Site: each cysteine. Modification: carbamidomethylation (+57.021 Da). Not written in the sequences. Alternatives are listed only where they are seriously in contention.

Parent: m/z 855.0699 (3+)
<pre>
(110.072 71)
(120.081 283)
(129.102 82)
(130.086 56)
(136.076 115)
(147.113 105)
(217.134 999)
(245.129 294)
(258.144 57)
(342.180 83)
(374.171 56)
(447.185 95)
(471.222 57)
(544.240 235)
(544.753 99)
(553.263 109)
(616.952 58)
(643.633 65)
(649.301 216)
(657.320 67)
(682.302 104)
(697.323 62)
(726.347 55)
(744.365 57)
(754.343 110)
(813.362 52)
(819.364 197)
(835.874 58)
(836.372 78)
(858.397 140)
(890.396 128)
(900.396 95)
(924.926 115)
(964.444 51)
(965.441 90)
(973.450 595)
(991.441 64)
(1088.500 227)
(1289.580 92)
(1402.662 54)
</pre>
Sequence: (pyro)-QYVPFPPFSDISNPTAHENYEK
Assignment confidence: 99%
Alternatives: none found
Modifications: cyclisation to pyroglutamate on the N-terminus
Chemical formula: C119H163N27O37
Bonds covered: 13 of 21
Protein match: Alpha-S1-casein (CSN1S1, P47710)
Peak identities:
- 147.113: y1
- 553.263: y4
- 682.302: y5
- 819.364: y6
- 890.396: y7
- 991.441: y8
- 1088.500: y9
- 544.753: y9++
- 1289.580: y11
- 1402.662: y12
- 924.926: y16++
- 973.450: y17++
- 374.171: b3
- 471.222: b4
- 129.102: y1-H2O
- 130.086: y1-NH3
- 258.144: y2-H2O
- 964.444: y17-H2O++
- 217.134: int PF-CO
- 245.129: int PF
- 342.180: int PFP
- 447.185: int PFSD
- 544.240: int PPFSD
- 657.320: int PPFSDI
- 110.072: immonium H
- 120.081: immonium F
- 136.076: immonium Y

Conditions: The sample derives from Homo sapiens. Fragmentation technique: HCD.